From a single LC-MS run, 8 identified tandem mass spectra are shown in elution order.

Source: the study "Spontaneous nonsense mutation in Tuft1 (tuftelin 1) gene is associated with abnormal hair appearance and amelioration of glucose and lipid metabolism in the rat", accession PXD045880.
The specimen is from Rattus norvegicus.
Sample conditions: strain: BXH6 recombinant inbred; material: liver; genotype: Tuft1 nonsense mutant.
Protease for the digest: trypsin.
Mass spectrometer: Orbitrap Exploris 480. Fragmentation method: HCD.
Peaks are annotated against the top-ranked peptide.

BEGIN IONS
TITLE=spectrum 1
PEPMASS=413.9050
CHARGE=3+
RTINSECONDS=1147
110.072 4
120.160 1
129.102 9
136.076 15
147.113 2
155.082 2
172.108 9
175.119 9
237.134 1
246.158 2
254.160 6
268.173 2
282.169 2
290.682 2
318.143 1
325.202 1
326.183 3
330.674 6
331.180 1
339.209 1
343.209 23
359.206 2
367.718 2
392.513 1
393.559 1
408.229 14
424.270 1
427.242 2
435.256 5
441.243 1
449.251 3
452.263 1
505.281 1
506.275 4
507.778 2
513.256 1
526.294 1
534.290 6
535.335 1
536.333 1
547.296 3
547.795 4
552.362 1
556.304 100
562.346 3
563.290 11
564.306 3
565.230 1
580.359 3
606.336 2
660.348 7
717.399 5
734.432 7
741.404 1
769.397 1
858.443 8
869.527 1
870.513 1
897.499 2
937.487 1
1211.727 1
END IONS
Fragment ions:
- y1 +R, 175.119
- y2 +A, 246.158
- y3 +P, 343.209
- y3^2, 172.108
- y4 +Y, 506.275
- y5 +G, 563.290
- y6 +P, 660.348
- y6^2, 330.674
- y8 +PT, 858.443
- y9^2 +R, 507.778
- y10^2 +P, 556.304
- b5, 580.359
- b5^2, 290.682
- b6^2 +P, 339.209
- b7 +G, 734.432
- b7^2, 367.718
- b8 +Y, 897.499
- b8^2, 449.251
- y3-17, 326.183
- y10-18^2, 547.296
- y10-17^2, 547.795
- b5-18, 562.346
- b5-17^2, 282.169
- b7-17, 717.399
- b7-17^2, 359.206
- a5, 552.362
- p-17^3, 408.229
- int(PG), 155.082
- int(PR), 254.160
- int(PGY), 318.143
- int(PRPT), 452.263
- int(PRPTPG), 606.336
- immonium Y, 136.076
Putative peptide: KPRPTPGYPAR
Conf.: 99%
Could also be: none in contention
Theoretical neutral mass: 1238.6884 Da; Precursor error: +3.9 ppm; Order not shown by the fragments: P4-T5

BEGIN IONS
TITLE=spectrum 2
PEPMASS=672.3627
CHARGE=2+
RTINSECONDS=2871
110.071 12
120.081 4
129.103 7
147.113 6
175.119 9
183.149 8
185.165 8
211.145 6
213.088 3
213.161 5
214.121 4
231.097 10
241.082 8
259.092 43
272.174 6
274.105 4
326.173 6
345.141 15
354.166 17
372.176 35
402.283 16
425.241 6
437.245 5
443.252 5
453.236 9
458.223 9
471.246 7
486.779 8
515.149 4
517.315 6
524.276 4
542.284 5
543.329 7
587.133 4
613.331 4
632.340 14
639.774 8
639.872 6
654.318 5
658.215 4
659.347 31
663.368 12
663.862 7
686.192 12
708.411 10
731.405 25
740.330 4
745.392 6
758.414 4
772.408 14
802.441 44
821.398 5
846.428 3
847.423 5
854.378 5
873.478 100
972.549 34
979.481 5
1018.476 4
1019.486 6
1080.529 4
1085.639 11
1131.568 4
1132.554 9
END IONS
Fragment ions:
- y1 +K, 147.113
- y3 +VR, 402.283
- y4 +D, 517.315
- y5 +D, 632.340
- y6 +V, 731.405
- y7 +A, 802.441
- y8 +A, 873.478
- y8^2, 437.245
- y9 +V, 972.549
- y9^2, 486.779
- y10 +L, 1085.639
- y10^2, 543.329
- b2 +EE, 259.092
- b3 +L, 372.176
- b4 +V, 471.246
- b5 +A, 542.284
- b6 +A, 613.331
- y1-18, 129.103
- b2-18, 241.082
- b3-18, 354.166
- b4-18, 453.236
- b5-18, 524.276
- a2, 231.097
- a4, 443.252
- p-18^2, 663.368
- int(LV-28), 185.165
- int(LV), 213.161
Putative peptide: EELVAAVDDVRK
Conf.: 99%
Could also be: none in contention
Theoretical neutral mass: 1342.7092 Da; Precursor error: +1.2 ppm; Order not shown by the fragments: V10-R11

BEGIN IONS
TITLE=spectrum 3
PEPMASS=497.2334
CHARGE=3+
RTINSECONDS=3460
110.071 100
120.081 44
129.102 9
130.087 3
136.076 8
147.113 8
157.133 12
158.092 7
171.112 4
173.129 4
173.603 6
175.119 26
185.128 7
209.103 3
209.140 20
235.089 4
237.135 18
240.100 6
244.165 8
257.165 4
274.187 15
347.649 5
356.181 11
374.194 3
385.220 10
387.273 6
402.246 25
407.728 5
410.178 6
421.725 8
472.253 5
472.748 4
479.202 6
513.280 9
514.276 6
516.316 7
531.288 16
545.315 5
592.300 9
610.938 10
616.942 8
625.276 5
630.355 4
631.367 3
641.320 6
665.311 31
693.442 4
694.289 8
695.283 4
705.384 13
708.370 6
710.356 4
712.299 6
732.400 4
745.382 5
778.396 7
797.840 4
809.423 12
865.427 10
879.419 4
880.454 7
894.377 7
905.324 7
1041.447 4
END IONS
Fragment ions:
- y1 +R, 175.119
- y2 +V, 274.187
- y3 +I, 387.273
- y4 +E, 516.316
- y5 +C[Methylthio], 665.311
- y6 +L, 778.396
- y7 +S, 865.427
- b4, 410.178
- b6 +SQ, 625.276
- b7 +S, 712.299
- y1-17, 158.092
- y2-17, 257.165
- b5-18, 479.202
- b5-18^2, 240.100
- b7-18, 694.289
- b7-18^2, 347.649
- immonium H, 110.071
Putative peptide: HSNASQSLC[Methylthio]EIVR
Conf.: 99%
Could also be: none in contention
Theoretical neutral mass: 1488.6813 Da; Precursor error: -2.0 ppm; Protein match: Protein phosphatase 6, regulatory subunit 3 (Ppp6r3, A0ABK0LZ23); Position in protein: 208-220; Organism: Rattus norvegicus; Order not shown by the fragments: H1-A4, S5-Q6
Probably mixed in: LATYGMLPK/2 at m/z 497.28, with y1 147.113, b2 185.128, y2 244.165, y5 545.315, y6 708.370, y7 809.423, y8 880.454

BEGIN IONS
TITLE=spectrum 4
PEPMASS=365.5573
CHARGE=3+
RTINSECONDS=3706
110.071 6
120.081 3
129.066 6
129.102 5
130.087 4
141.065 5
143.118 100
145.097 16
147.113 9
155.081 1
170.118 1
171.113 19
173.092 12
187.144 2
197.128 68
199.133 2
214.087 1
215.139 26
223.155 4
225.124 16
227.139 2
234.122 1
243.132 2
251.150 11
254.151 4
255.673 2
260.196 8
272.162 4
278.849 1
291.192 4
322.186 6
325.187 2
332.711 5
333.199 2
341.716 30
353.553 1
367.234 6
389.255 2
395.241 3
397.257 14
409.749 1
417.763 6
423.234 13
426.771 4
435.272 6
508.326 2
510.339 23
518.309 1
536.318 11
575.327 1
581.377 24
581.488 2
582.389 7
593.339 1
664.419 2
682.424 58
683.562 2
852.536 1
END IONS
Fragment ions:
- y1 +K, 147.113
- y2 +I, 260.196
- y3 +H, 397.257
- y3^2, 199.133
- y4 +L, 510.339
- y4^2, 255.673
- y5 +A, 581.377
- y5^2, 291.192
- y6 +T, 682.424
- y6^2, 341.716
- y8 +GI, 852.536
- y8^2, 426.771
- b2 +EL, 243.132
- y1-18, 129.102
- y1-17, 130.087
- y6-18, 664.419
- y6-18^2, 332.711
- y6-17^2, 333.199
- y7-18^2, 389.255
- y8-18^2, 417.763
- b2-18, 225.124
- a2, 215.139
- a3, 272.162
- int(LG-28), 143.118
- int(TA-28), 145.097
- int(TA-18), 155.081
- int(LG), 171.113
- int(TA), 173.092
- int(LH-28), 223.155
- int(LH), 251.150
- int(ALH), 322.186
- int(TALH), 423.234
- int(ALHI), 435.272
- immonium H, 110.071
Putative peptide: ELGITALHIK
Conf.: 99%
Could also be: none in contention
Theoretical neutral mass: 1093.6495 Da; Precursor error: +0.5 ppm; Order not shown by the fragments: E1-L2, G3-I4

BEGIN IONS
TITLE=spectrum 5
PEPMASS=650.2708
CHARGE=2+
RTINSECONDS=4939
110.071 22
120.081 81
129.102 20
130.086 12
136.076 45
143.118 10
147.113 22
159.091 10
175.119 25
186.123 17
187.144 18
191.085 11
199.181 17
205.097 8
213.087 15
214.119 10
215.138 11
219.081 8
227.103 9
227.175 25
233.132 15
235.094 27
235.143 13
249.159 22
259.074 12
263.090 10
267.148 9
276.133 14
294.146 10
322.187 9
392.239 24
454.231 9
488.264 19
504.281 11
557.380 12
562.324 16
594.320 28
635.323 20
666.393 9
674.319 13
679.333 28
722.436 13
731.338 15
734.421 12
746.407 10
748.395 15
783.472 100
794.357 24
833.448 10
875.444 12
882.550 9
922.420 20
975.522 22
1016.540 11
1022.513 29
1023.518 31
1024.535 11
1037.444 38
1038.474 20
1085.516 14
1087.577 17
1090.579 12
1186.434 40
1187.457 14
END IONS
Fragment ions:
- y1 +R, 175.119
- y2 +F, 322.187
- y5 +GNW, 679.333
- y6 +D, 794.357
- y7 +Q, 922.420
- y8 +D, 1037.444
- y9 +C[Methylthio], 1186.434
- b2 +IC[Methylthio], 263.090
- a2, 235.094
- immonium F, 120.081
- immonium W, 159.091
Putative peptide: IC[Methylthio]DQDGNWFR
Conf.: 99%
Could also be: none in contention
Theoretical neutral mass: 1298.5172 Da; Precursor error: +7.6 ppm; Protein match: Calcitonin gene-related peptide type 1 receptor (Calcrl, Q63118); Position in protein: 104-113; Organism: Rattus norvegicus; Order not shown by the fragments: G6-W8

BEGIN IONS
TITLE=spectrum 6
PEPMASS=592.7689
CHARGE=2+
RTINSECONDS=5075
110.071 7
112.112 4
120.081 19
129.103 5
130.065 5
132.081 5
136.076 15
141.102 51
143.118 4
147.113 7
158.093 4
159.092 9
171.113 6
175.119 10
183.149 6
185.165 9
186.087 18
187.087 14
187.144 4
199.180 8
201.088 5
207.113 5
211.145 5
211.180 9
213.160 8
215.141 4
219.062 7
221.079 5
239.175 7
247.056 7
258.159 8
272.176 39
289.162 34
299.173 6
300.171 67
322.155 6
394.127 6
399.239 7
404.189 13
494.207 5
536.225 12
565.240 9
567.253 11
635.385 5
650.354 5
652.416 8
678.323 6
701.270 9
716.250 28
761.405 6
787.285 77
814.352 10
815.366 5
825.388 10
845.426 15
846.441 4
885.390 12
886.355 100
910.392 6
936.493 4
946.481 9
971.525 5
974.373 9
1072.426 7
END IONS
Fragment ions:
- y1 +R, 175.119
- y2 +M[Oxidation], 322.155
- y4 +GD, 494.207
- y5 +A, 565.240
- y6 +L, 678.323
- y7 +F, 825.388
- y9^2 +PC[Methylthio], 536.225
- b2 +IP, 211.145
- y1-17, 158.093
- y7-18^2, 404.189
- y8-64, 910.392
- a2, 183.149
- immonium F, 120.081
Putative peptide: IPC[Methylthio]FLAGDM[Oxidation]R
Conf.: 90%
Could also be: none in contention
Theoretical neutral mass: 1183.5188 Da; Precursor error: +3.7 ppm; Protein match: Myeloperoxidase (Mpo, A0A0G2K1A2); Position in protein: 371-380; Organism: Rattus norvegicus; Order not shown by the fragments: G7-D8

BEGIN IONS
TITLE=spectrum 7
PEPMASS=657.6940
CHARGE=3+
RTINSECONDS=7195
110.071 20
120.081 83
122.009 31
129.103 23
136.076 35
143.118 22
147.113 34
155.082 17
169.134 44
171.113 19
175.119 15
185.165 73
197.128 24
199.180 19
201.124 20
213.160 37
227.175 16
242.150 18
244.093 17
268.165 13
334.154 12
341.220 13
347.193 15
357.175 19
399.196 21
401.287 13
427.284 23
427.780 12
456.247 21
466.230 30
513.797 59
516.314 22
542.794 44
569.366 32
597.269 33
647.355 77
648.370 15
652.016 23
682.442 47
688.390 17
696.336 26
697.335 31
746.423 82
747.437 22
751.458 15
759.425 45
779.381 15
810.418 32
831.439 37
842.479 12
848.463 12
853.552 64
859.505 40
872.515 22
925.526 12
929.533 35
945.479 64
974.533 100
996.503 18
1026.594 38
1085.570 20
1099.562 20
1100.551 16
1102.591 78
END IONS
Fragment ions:
- y1 +K, 147.113
- y3 +AE, 347.193
- y6 +DLI, 688.390
- y7 +A, 759.425
- y8 +L, 872.515
- y9 +G, 929.533
- y10 +P, 1026.594
- y10^2, 513.797
- b4, 569.366
- b5 +L, 682.442
- b6 +C[Methylthio], 831.439
- b7 +N, 945.479
- b9 +PG, 1099.562
- b15^2, 848.463
- y1-18, 129.103
- p-17^3, 652.016
- int(GLA), 242.150
- int(PGL), 268.165
- int(GLAD), 357.175
Putative peptide: RWLLLC[Methylthio]NPGLADLIAEK
Conf.: 99%
Could also be: none in contention
Theoretical neutral mass: 1970.0482 Da; Precursor error: +6.1 ppm; Protein match: Glycogen phosphorylase, liver form (Pygl, P09811); Position in protein: 491-507; Organism: Rattus norvegicus; Order not shown by the fragments: R1-L4, D12-I14

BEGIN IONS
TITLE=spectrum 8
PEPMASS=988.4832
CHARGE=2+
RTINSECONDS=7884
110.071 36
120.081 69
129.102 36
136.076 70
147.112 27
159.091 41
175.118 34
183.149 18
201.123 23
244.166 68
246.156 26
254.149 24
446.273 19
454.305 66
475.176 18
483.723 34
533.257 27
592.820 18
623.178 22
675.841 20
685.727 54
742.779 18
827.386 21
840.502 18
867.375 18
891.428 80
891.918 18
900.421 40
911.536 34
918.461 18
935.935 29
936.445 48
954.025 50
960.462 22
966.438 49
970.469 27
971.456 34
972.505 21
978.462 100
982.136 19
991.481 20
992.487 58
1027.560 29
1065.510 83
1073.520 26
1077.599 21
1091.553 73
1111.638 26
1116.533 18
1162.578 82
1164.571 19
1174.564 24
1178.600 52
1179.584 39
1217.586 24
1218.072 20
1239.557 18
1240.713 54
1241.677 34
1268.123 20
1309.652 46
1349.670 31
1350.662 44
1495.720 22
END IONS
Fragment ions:
- y1 +K, 147.112
- y2 +P, 244.166
- y4 +PI, 454.305
- y8, 840.502
- y9 +A, 911.536
- y11 +SI, 1111.638
- y12 +E, 1240.713
- b6, 623.178
- y1-18, 129.102
Putative peptide: GTDEC[Methylthio]AIESIAMAAIPIPK
Conf.: 90%
Could also be: none in contention
Theoretical neutral mass: 1974.9465 Da; Precursor error: +2.7 ppm; Protein match: Dipeptidyl peptidase 1 (Ctsc, P80067); Position in protein: 443-461; Organism: Rattus norvegicus; Order not shown by the fragments: G1-A6, S9-I10, M12-I15, P16-I17